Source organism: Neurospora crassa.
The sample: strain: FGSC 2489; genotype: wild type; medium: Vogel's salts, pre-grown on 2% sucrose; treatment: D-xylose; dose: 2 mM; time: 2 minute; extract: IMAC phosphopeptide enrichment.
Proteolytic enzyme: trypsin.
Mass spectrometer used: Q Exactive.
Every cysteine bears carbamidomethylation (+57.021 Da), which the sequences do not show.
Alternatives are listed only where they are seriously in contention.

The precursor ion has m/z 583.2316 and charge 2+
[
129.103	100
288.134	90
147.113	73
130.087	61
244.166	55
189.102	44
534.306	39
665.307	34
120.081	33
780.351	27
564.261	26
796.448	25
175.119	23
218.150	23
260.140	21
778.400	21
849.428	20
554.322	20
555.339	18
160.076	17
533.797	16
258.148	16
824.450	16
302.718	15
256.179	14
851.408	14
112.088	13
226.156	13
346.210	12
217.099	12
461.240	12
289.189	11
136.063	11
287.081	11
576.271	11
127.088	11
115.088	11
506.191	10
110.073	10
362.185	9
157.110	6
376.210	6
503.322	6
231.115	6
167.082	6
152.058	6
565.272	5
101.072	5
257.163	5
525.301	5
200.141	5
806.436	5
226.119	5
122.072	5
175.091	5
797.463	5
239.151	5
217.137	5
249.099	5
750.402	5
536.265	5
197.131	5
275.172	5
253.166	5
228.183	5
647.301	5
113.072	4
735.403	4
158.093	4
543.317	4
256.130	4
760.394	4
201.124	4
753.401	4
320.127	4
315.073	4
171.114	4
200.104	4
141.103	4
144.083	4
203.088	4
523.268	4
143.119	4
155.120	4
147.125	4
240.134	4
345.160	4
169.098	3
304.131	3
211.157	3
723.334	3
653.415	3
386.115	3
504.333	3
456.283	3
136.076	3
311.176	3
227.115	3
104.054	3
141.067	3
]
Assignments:
ion	m/z
immonium Q	101.07
immonium F	120.08
y1-H2O	129.10
y1-NH3	130.09
y1	147.11
b2-H3PO4	217.10
y2-H2O	257.16
y2-NH3	258.15
y2	275.17
a2	287.08
b3-H3PO4	288.13
b2	315.07
GFD internal	320.13
b4-H3PO4	345.16
y3	346.21
b3	386.12
y4	461.24
y5	576.27
y6	723.33
y7	780.35
Top hit: S[Phospho]FAGFDDAQK
Assignment confidence: confident, 99%
PTMs: phosphorylation on S1
Chemical formula: C48H69N12O20P
Explained intensity: 39%
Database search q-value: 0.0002
From protein: Nuclear segregation protein (NCU05304, Q7S8Z6)
Protein positions: 163-172
Neutral mass: 1164.449 Da
Residues whose order the peaks leave open: S1-F2